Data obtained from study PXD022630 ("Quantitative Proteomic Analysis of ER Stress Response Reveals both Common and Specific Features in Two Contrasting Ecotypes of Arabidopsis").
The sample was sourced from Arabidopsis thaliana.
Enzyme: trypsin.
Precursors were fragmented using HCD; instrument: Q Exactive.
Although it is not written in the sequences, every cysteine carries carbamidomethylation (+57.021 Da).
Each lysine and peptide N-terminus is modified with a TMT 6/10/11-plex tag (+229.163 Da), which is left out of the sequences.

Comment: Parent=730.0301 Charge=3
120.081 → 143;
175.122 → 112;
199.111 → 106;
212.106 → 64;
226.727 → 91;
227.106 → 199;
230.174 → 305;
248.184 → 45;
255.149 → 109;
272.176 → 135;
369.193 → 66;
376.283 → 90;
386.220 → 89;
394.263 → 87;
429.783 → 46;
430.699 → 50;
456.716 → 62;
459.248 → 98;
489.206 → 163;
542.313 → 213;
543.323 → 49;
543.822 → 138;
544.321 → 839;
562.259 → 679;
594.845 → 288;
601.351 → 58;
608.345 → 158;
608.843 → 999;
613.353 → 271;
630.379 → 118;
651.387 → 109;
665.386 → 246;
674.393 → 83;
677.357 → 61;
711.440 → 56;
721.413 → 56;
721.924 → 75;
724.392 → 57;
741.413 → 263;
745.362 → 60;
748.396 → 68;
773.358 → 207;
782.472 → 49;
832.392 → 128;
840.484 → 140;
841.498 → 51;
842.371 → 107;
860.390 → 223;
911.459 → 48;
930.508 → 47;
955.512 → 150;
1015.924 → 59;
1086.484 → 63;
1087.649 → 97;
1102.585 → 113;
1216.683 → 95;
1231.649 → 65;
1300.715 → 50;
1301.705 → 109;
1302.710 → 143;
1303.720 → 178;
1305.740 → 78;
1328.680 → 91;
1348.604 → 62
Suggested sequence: GCDPNSPEFDVQAGVNPR (secure)
Precursor error: +21.3 ppm
Share of listed intensity explained: 41%
Cleavages seen: 12 of 17
Explained peaks: 120.081 immonium F, 175.122 y1, 230.174 intact tag, 255.149 y2-NH3, 272.176 y2, 369.193 y3-NH3, 386.220 y3, 489.206 int(PEFD), 542.313 y5, 543.323 y5 iso1, 562.259 b3, 613.353 y6, 724.392 y7-NH3, 741.413 y7, 745.362 a5, 773.358 b5, 832.392 a6, 840.484 y8, 841.498 y8 iso1, 860.390 b6, 955.512 y9, 1086.484 b8, 1102.585 y10, 1328.680 y12